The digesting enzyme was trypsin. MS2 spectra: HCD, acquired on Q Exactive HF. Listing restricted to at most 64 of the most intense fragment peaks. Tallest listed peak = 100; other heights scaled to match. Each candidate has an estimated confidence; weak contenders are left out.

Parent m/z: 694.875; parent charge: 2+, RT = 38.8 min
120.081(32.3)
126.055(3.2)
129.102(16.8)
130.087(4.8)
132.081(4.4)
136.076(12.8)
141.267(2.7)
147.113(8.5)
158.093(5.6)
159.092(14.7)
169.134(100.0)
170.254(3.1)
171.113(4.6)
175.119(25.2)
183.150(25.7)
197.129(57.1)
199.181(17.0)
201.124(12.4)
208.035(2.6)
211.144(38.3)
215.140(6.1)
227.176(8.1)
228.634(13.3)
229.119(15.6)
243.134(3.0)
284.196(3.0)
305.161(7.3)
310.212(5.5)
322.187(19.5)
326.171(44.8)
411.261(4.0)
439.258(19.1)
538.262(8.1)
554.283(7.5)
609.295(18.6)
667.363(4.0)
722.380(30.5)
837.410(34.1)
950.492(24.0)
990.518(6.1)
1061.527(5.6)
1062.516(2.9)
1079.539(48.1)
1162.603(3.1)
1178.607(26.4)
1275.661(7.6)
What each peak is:
* 120.081 = imm(F)
* 158.093 = y1-NH3
* 169.134 = int PV-CO
* 175.119 = y1
* 183.150 = a2
* 197.129 = int PV
* 201.124 = int VE-CO
* 211.144 = b2
* 215.140 = int EI-CO
* 229.119 = int VE
* 243.134 = int EI
* 305.161 = y2-NH3
* 310.212 = b3
* 322.187 = y2
* 326.171 = int PVE
* 411.261 = a4
* 439.258 = b4
* 538.262 = y4
* 554.283 = int PVEID
* 609.295 = y5
* 667.363 = b6
* 722.380 = y6
* 837.410 = y7
* 950.492 = y8
* 1061.527 = y9-H2O
* 1062.516 = y9-NH3
* 1079.539 = y9
* 1178.607 = y10
* 1275.661 = y11
Best hit: IPVEIDIASEFR (confidence 99%)
Modifications: none
Molecular formula: C63H101N15O20
Explained intensity: 83%
Bond coverage: 10 of 11
Neutral mass: 1387.735 Da